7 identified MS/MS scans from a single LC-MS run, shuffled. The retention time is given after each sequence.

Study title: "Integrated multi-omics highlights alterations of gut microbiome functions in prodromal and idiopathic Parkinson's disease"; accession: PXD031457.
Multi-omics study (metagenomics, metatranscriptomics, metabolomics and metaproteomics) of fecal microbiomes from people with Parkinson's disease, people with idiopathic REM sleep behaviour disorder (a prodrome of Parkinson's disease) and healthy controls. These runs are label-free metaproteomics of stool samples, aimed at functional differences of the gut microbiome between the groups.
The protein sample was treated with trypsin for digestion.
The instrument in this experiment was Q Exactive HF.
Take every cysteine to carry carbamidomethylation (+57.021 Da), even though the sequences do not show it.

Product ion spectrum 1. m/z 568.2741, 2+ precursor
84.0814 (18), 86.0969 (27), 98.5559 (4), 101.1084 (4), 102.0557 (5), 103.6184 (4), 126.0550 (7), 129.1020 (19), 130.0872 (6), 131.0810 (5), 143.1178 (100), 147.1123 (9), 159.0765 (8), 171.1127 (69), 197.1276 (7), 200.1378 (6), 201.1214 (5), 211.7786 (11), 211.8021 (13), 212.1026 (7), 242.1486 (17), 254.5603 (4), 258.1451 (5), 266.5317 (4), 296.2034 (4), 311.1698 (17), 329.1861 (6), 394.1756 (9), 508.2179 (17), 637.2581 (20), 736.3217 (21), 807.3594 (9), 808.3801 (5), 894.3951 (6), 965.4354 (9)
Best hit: AVASAVENCSK (prob. 99%)
Annotation:
immonium K-NH3: 84.0814
immonium K: 101.1084
immonium E: 102.0557
y(1)-H2O: 129.1020
y(1)-NH3: 130.0872
internal AS-CO: 131.0810
a(2): 143.1178
y(1): 147.1123
internal AS: 159.0765
b(2): 171.1127
b(3): 242.1486
internal VAS: 258.1451
b(4)-H2O: 311.1698
b(4): 329.1861
y(3): 394.1756
y(4): 508.2179
y(5): 637.2581
y(6): 736.3217
y(7): 807.3594
y(8): 894.3951
y(9): 965.4354
RT: 25.7 min

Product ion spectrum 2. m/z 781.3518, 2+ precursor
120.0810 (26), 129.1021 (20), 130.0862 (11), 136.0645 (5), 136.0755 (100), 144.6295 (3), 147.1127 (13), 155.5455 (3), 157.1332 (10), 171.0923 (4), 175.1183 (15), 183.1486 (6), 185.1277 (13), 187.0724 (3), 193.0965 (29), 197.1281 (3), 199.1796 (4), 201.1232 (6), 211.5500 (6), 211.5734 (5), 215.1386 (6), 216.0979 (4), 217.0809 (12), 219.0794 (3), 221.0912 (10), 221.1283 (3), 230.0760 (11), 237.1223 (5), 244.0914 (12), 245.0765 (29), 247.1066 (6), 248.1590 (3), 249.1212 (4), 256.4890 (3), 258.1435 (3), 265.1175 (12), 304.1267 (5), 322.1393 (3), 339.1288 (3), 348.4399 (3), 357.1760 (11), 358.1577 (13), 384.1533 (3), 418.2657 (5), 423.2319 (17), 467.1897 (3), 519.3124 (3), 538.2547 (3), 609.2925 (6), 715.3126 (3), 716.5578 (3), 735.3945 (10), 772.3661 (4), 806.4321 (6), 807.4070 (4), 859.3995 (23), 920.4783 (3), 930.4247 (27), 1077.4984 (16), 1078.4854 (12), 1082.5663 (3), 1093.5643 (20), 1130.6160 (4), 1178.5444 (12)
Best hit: GYYTFASYADTFR (prob. 99%)
Annotation:
immonium F: 120.0810
immonium Y: 136.0755
y(1): 175.1183
internal AD: 187.0724
a(2): 193.0965
internal DT: 217.0809
b(2): 221.0912
internal TF-CO: 221.1283
internal YT-CO: 237.1223
internal YT-H2O: 247.1066
internal TF: 249.1212
internal YT: 265.1175
internal ASY-H2O: 304.1267
internal ASY: 322.1393
b(3): 384.1533
y(3): 423.2319
b(4)-H2O: 467.1897
y(4): 538.2547
y(5): 609.2925
y(6): 772.3661
y(7): 859.3995
y(8): 930.4247
y(9): 1077.4984
y(10): 1178.5444
RT: 106.4 min

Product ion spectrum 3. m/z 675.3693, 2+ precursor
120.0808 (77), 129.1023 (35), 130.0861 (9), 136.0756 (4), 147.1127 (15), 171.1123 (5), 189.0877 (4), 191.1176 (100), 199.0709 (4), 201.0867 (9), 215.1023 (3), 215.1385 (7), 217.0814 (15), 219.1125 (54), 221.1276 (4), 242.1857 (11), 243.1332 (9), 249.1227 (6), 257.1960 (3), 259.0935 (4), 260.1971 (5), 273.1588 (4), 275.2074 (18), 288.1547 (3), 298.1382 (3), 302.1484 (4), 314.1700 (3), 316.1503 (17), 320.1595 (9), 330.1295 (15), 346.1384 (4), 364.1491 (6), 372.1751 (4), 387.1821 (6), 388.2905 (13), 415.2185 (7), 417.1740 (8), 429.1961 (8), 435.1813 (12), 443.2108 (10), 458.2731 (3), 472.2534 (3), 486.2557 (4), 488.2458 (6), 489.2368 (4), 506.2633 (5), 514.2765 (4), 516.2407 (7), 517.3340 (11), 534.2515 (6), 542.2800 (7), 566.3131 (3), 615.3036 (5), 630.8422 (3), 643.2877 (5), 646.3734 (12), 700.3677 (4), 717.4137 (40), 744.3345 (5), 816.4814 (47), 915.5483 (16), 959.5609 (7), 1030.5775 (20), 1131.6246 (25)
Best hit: AFTDVVAEELKK (prob. 99%)
Annotation:
immonium F: 120.0808
y(1)-H2O: 129.1023
y(1)-NH3: 130.0861
y(1): 147.1127
internal VA: 171.1123
internal TD-CO: 189.0877
a(2): 191.1176
internal TD-H2O: 199.0709
internal AE: 201.0867
internal DV: 215.1023
internal EL-CO: 215.1385
internal TD: 217.0814
b(2): 219.1125
internal FT-CO: 221.1276
internal LK: 242.1857
internal EL: 243.1332
internal FT: 249.1227
y(2)-H2O: 257.1960
internal EE: 259.0935
y(2): 275.2074
internal TDV-H2O: 298.1382
b(3)-H2O: 302.1484
internal DVV: 314.1700
internal TDV: 316.1503
b(3): 320.1595
internal AEE: 330.1295
internal FTD-H2O: 346.1384
internal FTD: 364.1491
internal EEL: 372.1751
y(3): 388.2905
internal TDVV: 415.2185
b(4)-H2O: 417.1740
internal VAEE: 429.1961
internal AEEL: 443.2108
y(8)(2+): 458.2731
a(5): 506.2633
b(5)-H2O: 516.2407
y(4): 517.3340
b(5): 534.2515
y(10)(2+): 566.3131
y(11)-H2O(2+): 630.8422
y(5): 646.3734
y(6): 717.4137
y(7): 816.4814
y(8): 915.5483
y(9): 1030.5775
y(10): 1131.6246
RT: 104.0 min

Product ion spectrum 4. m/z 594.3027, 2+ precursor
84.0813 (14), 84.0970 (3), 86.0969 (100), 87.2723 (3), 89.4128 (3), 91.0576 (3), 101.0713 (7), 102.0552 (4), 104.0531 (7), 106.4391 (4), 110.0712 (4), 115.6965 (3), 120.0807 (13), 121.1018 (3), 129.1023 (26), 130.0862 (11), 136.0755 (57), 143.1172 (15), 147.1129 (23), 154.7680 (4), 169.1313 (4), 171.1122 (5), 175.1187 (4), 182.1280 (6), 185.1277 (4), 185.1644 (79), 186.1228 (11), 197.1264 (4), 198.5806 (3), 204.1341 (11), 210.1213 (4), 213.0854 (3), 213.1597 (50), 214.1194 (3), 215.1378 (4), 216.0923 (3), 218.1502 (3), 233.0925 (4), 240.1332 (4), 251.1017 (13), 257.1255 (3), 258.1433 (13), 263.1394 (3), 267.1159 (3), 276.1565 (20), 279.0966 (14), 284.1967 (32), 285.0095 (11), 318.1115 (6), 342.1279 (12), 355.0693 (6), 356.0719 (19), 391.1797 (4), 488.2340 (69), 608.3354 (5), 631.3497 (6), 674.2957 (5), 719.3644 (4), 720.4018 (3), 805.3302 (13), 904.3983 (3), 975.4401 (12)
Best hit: VIAVMADPDEK (prob. 99%)
Annotation:
immonium K-NH3: 84.0813
immonium L/I: 86.0969
immonium E: 102.0552
immonium M: 104.0531
y(1)-H2O: 129.1023
y(1)-NH3: 130.0862
internal AV-CO: 143.1172
y(1): 147.1129
internal AV: 171.1122
internal IA: 185.1277
a(2): 185.1644
internal DP: 213.0854
b(2): 213.1597
y(2)-H2O: 258.1433
y(2): 276.1565
b(3): 284.1967
internal MAD: 318.1115
internal PDE: 342.1279
y(3): 391.1797
y(4): 488.2340
y(6): 674.2957
y(7): 805.3302
y(8): 904.3983
y(9): 975.4401
RT: 55.7 min

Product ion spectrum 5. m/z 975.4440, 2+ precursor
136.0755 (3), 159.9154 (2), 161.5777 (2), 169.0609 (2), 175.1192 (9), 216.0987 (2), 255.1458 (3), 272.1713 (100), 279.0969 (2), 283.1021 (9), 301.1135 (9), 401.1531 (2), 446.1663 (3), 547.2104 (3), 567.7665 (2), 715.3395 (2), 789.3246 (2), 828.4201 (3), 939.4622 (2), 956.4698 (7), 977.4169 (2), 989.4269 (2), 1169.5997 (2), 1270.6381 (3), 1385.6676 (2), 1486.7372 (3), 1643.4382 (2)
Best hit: EGNYTDTNVQINDVDPR (prob. 99%)
Annotation:
immonium Y: 136.0755
b(2)-H2O: 169.0609
y(1): 175.1192
internal TN: 216.0987
y(2)-NH3: 255.1458
y(2): 272.1713
b(3)-H2O: 283.1021
b(3): 301.1135
b(4)-H2O: 446.1663
b(5)-H2O: 547.2104
y(6): 715.3395
y(7): 828.4201
y(8)-NH3: 939.4622
y(8): 956.4698
y(10): 1169.5997
y(11): 1270.6381
y(12): 1385.6676
y(13): 1486.7372
RT: 65.9 min

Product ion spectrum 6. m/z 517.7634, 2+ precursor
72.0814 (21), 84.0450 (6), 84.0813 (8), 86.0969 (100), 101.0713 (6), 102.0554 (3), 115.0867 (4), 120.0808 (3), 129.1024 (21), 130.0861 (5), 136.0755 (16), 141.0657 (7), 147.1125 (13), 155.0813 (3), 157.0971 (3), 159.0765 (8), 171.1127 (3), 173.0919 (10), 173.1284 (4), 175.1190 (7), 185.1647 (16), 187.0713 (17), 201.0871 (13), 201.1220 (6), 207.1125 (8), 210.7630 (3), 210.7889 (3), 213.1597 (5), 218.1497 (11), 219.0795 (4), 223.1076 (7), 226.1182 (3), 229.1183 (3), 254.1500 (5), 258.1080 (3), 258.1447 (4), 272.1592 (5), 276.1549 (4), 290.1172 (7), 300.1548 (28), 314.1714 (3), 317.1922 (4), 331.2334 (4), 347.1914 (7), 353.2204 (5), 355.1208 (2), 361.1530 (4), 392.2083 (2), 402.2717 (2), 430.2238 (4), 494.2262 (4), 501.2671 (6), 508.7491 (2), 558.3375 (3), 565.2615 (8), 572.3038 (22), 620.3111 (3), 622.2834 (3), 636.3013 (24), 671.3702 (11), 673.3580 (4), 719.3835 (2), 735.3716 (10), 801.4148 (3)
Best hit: ADLVAAM[Oxidation]AEK (prob. 99%)
Annotation:
immonium V: 72.0814
immonium E-H2O: 84.0450
immonium K-NH3: 84.0813
immonium L/I: 86.0969
immonium E: 102.0554
y(1)-H2O: 129.1024
y(1)-NH3: 130.0861
y(1): 147.1125
a(2): 159.0765
internal VA: 171.1127
internal AE-CO: 173.0919
internal LV-CO: 185.1647
b(2): 187.0713
internal AE: 201.0871
internal DL-CO: 201.1220
internal LV: 213.1597
internal AM[Oxidation]: 219.0795
internal DL: 229.1183
y(2)-H2O: 258.1447
a(3): 272.1592
y(2): 276.1549
internal AAM[Oxidation]: 290.1172
b(3): 300.1548
y(3): 347.1914
internal AAM[Oxidation]A: 361.1530
y(4): 494.2262
y(5)-CH4SO: 501.2671
y(5): 565.2615
y(6)-CH4SO: 572.3038
y(6): 636.3013
y(7)-CH4SO: 671.3702
y(7): 735.3716
RT: 35.0 min

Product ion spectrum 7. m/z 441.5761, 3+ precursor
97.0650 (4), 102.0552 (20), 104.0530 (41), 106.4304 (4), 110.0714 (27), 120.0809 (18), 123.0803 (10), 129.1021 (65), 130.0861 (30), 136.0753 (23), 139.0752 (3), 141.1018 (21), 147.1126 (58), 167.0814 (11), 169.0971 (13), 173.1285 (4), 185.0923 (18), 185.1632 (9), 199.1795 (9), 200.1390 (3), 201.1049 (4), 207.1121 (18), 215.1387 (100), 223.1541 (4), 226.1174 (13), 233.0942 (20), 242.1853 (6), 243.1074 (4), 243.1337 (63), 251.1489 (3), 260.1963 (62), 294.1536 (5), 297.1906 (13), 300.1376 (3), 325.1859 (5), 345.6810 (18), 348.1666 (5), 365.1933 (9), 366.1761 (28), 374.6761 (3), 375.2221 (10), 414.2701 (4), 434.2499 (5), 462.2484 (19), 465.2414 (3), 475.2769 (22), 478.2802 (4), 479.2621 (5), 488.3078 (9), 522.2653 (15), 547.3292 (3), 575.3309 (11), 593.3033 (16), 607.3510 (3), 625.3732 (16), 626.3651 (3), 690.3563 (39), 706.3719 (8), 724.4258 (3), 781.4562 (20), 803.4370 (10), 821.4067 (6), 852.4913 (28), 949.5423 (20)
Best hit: LEMPAGVHIDIK (prob. 99%)
Annotation:
immonium E: 102.0552
immonium M: 104.0530
immonium H: 110.0714
y(1)-H2O: 129.1021
y(1)-NH3: 130.0861
internal PA-CO: 141.1018
y(1): 147.1126
internal PA: 169.0971
a(2): 215.1387
internal HI-CO: 223.1541
internal PAG: 226.1174
y(2)-H2O: 242.1853
b(2): 243.1337
internal HI: 251.1489
y(2): 260.1963
internal GVH: 294.1536
internal MPA: 300.1376
internal PAGV: 325.1859
internal AGVH: 365.1933
internal HID: 366.1761
y(3): 375.2221
internal PAGVH: 462.2484
internal VHID: 465.2414
y(9)(2+): 475.2769
internal HIDI: 479.2621
y(4): 488.3078
internal PAGVHI: 575.3309
y(5)-H2O: 607.3510
y(7): 781.4562
y(8): 852.4913
y(9): 949.5423
RT: 108.9 min